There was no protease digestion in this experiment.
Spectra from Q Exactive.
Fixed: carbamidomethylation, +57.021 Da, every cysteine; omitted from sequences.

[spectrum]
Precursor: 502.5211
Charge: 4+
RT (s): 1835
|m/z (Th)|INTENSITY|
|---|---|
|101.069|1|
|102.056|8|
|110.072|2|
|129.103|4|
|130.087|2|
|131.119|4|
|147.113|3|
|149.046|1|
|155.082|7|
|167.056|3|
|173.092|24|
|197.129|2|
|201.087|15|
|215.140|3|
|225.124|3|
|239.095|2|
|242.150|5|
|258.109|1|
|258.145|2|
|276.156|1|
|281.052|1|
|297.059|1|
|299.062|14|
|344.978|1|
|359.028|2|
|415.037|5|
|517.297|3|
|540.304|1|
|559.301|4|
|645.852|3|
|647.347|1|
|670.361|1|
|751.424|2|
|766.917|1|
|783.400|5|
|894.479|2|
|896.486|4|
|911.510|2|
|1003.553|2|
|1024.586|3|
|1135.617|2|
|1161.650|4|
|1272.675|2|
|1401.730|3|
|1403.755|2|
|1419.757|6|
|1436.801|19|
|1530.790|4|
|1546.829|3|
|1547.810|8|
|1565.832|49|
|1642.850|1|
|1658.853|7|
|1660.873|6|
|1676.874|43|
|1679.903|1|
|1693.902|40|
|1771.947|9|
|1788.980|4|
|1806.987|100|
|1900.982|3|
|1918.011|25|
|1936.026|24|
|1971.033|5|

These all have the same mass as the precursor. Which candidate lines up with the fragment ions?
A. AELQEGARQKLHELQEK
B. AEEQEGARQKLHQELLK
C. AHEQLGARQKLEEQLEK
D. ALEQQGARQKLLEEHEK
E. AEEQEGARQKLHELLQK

Candidate A. Counting the matched b and y ions gives 12 for A, 5 for B, 4 for C, 5 for D and 5 for E.

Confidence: secure, 99%
Fragment annotation:
- imm. E, 102.06
- imm. H, 110.07
- y1-H2O+, 129.10
- y1-NH3+, 130.09
- y1+, 147.11
- a2+, 173.09
- b2+, 201.09
- internal LQ, 242.15
- internal QE, 258.11
- y2-H2O+, 258.15
- y2+, 276.16
- y4+, 517.30
- y6+, 783.40
- y7+, 896.49
- y8+, 1024.59
- y9-NH3+, 1135.62
- y12+, 1436.80
- y13+, 1565.83
- y14-NH3+, 1676.87
- y14+, 1693.90
- y15-H2O+, 1788.98
- y15+, 1806.99
- y16-H2O+, 1918.01
- y16+, 1936.03